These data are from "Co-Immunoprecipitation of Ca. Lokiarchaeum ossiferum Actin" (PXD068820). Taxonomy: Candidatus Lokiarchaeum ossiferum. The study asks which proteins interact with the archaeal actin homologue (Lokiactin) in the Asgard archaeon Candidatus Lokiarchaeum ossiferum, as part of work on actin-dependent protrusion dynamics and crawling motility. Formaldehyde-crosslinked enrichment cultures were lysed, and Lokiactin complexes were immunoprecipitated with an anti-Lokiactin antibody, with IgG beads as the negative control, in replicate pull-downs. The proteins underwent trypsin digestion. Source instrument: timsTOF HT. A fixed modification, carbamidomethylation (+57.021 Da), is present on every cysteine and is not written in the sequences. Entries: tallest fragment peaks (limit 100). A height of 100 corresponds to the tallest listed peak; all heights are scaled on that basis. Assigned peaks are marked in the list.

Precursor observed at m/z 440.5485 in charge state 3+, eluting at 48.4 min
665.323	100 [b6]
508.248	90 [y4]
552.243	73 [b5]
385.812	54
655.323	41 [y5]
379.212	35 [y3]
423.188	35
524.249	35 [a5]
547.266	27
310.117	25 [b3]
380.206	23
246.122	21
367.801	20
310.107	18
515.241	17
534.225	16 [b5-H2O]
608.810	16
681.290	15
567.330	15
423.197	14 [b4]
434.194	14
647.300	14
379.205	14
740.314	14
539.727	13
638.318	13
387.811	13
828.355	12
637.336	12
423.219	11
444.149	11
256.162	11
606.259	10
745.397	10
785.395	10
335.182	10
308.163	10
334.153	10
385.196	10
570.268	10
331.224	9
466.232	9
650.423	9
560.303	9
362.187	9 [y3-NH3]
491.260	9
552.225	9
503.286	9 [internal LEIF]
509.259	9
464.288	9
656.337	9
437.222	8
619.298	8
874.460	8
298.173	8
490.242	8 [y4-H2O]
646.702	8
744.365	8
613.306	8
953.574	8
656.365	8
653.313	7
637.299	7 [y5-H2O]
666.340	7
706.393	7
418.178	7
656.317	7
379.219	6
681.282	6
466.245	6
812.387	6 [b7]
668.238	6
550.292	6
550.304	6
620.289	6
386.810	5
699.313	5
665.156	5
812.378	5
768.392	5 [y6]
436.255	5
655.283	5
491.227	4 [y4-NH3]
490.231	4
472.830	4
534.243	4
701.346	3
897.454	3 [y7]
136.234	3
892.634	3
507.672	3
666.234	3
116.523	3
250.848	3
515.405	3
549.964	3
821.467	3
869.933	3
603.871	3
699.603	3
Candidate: DGHLEIFEGFR - 99%
Error: -5.2 ppm; Share of listed intensity explained: 37%; Bonds covered: 6 of 10; Termini: one end was not made by the enzyme